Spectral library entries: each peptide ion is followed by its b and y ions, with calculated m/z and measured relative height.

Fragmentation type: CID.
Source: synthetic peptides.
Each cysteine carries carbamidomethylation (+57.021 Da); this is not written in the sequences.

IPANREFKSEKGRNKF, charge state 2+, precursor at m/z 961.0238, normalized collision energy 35
408.224=1 y3
552.325=3 b5
621.347=4 y5
681.368=5 b6
749.442=16 y6
757.415=9 b13^2+
763.415=3 y12^2+
814.437=9 b14^2+
820.437=2 y13^2+
828.436=2 b7
855.955=8 y14^2+
878.484=100 y7
904.482=4 y15^2+
1043.563=1 b9
1093.611=2 y9
1172.606=19 b10
1240.680=5 y10
1300.701=5 b11
1357.722=2 b12
1369.722=4 y11

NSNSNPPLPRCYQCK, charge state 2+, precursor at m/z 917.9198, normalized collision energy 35
307.143=5 y2
316.125=1 b3
403.157=3 b4
435.202=2 y3
506.229=1 y7^2+
517.200=5 b5
539.275=2 b10^2+
562.771=3 y8^2+
598.265=4 y4
611.297=4 y9^2+
614.253=5 b6
619.291=1 b11^2+
659.823=35 y10^2+
700.822=3 b12^2+
711.306=2 b7
716.845=11 y11^2+
758.296=5 y5
760.361=12 y12^2+
764.852=2 b13^2+
817.382=12 y13^2+
824.390=17 b8
844.867=9 b14^2+
860.898=22 y14^2+
1011.450=54 y7
1077.544=4 b10
1124.534=2 y8
1221.587=22 y9
1237.574=4 b11
1318.640=100 y10
1400.638=4 b12
1432.682=5 y11
1519.714=2 y12
1528.696=9 b13

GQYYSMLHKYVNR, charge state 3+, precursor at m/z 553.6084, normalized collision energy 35
186.087=4 b2
349.151=2 b3
408.727=2 y6^2+
530.790=3 y8^2+
574.306=12 y9^2+
655.837=17 y10^2+
737.369=100 y11^2+

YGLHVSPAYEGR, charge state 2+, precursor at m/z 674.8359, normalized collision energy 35
232.140=4 y2
361.183=1 y3
471.235=18 b4
508.251=36 y9^2+
524.246=2 y4
564.793=8 y10^2+
570.303=40 b5
593.304=4 y11^2+
595.283=2 y5
657.336=22 b6
692.336=32 y6
779.368=100 y7
825.425=1 b8
878.437=47 y8
988.489=2 b9
1015.496=7 y9
1117.531=7 b10

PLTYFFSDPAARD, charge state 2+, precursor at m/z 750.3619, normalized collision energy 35
290.146=4 y2
312.192=11 b3
361.183=3 y3
366.170=1 y7^2+
432.220=1 y4
475.255=8 b4
513.238=3 y9^2+
529.273=96 y5
594.770=9 y10^2+
622.324=21 b5
644.300=28 y6
645.293=9 y11^2+
683.843=100 b12^2+
701.836=7 y12^2+
731.332=35 y7
769.392=14 b6
856.424=10 b7
878.400=55 y8
971.451=51 b8
1025.469=39 y9
1068.504=2 b9
1139.541=3 b10
1188.532=19 y10
1210.578=8 b11
1289.580=24 y11
1402.664=1 y12

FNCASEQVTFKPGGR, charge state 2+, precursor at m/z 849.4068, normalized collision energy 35
262.119=3 b2
289.162=2 y3
386.215=100 y4
422.149=11 b3
431.251=2 y8^2+
493.186=3 b4
495.280=2 y9^2+
514.310=35 y5
559.801=2 y10^2+
580.218=3 b5
603.317=3 y11^2+
638.836=3 y12^2+
656.803=4 b11^2+
661.378=29 y6
705.330=2 b12^2+
709.261=7 b6
718.851=29 y13^2+
762.426=69 y7
775.873=11 y14^2+
837.320=6 b7
861.494=24 y8
936.388=12 b8
989.553=31 y9
1037.436=4 b9
1118.595=17 y10
1184.504=17 b10
1205.627=29 y11
1276.664=14 y12
1312.599=10 b11
1409.652=1 b12
1436.695=3 y13
1550.738=3 y14

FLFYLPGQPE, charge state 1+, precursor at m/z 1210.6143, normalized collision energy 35
527.246=25 y5
571.292=2 b4
640.330=6 y6
684.376=11 b5
781.428=1 b6
803.393=2 y7
838.450=2 b7
950.462=2 y8
966.508=100 b8
1063.546=2 y9

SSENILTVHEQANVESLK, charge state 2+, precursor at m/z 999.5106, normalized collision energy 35
347.229=5 y3
418.157=3 b4
476.271=6 y4
531.241=9 b5
575.340=3 y5
577.794=2 y10^2+
627.328=5 y11^2+
644.325=5 b6
677.852=4 y12^2+
689.383=9 y6
712.344=1 b13^2+
734.394=10 y13^2+
745.373=4 b7
760.420=12 y7
761.878=5 b14^2+
790.936=5 y14^2+
826.400=13 b15^2+
844.441=6 b8
847.957=14 y15^2+
888.479=13 y8
912.479=7 y16^2+
926.458=2 b17^2+
955.995=5 y17^2+
981.500=24 b9
1017.521=23 y9
1110.543=11 b10
1154.580=100 y10
1238.601=8 b11
1253.648=31 y11
1309.638=9 b12
1354.696=48 y12
1423.681=5 b13
1467.780=28 y13
1522.750=11 b14
1580.864=2 y14
1651.792=10 b15
1738.824=2 b16
1851.908=2 b17

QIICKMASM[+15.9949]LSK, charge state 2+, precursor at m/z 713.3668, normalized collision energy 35
234.145=7 y2
242.150=20 b2
347.229=13 y3
355.234=27 b3
456.238=13 y8^2+
494.264=20 y4
515.265=13 b4
536.253=33 y9^2+
540.256=13 b9^2+
581.296=53 y5
592.795=60 y10^2+
596.798=7 b10^2+
640.314=40 b11^2+
643.360=20 b5
649.337=100 y11^2+
652.333=60 y6
774.400=13 b6
783.374=93 y7
845.437=20 b7
911.469=47 y8
932.469=7 b8
1071.500=73 y9
1184.584=60 y10
1192.589=13 b10
1279.621=20 b11

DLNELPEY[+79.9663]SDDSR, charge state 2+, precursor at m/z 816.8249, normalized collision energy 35
262.151=2 y2
343.161=3 b3
411.637=2 y6^2+
472.204=16 b4
476.158=1 y7^2+
492.205=2 y4
524.685=2 y8^2+
579.237=5 y5
581.227=3 y9^2+
585.288=28 b5
645.748=7 y10^2+
682.341=1 b6
702.769=9 y11^2+
759.311=7 y12^2+
1048.362=100 y8
1054.413=2 b8
1161.446=17 y9
1290.489=2 y10
1371.499=2 b11

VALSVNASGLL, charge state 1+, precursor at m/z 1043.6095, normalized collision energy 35
371.229=1 b4
389.239=1 y4
470.297=3 b5
574.320=18 y6
584.340=5 b6
655.377=13 b7
673.388=18 y7
742.409=14 b8
760.420=25 y8
799.431=23 b9
873.504=39 y9
912.515=100 b10
944.541=2 y10

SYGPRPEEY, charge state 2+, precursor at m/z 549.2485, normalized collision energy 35
182.081=17 y1
251.103=24 b2
308.124=9 b3
311.124=4 y2
395.690=3 y6^2+
424.201=21 y7^2+
440.166=3 y3
458.712=34 b8^2+
505.733=7 y8^2+
537.219=22 y4
561.278=23 b5
693.320=1 y5
787.373=17 b7
790.373=20 y6
847.394=100 y7
916.416=46 b8

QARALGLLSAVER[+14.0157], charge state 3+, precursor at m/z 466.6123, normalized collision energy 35
159.592=2 y2^2+
189.135=5 y1
244.645=1 y4^2+
288.161=20 y5^2+
299.177=1 b6^2+
318.177=18 y2
344.703=26 y6^2+
356.204=19 b3
401.245=3 y7^2+
412.261=100 b8^2+
417.246=68 y3
427.241=2 b4
429.756=3 y8^2+
455.777=51 b9^2+
488.283=41 y4
491.296=29 b10^2+
540.325=13 b5
575.315=99 y5
597.347=5 b6
599.867=2 y11^2+
605.351=5 b12^2+
688.399=12 y6
710.431=35 b7
823.515=11 b8

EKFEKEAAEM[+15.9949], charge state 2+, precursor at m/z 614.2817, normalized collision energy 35
258.145=6 b2
295.096=11 y2
366.133=17 y3
405.213=13 b3
437.170=13 y4
485.713=4 y8^2+
531.759=14 b9^2+
534.256=13 b4
549.760=31 y9^2+
566.213=23 y5
662.351=10 b5
694.308=34 y6
791.393=7 b6
823.350=30 y7
862.430=18 b7
933.468=21 b8
970.419=100 y8
1062.510=34 b9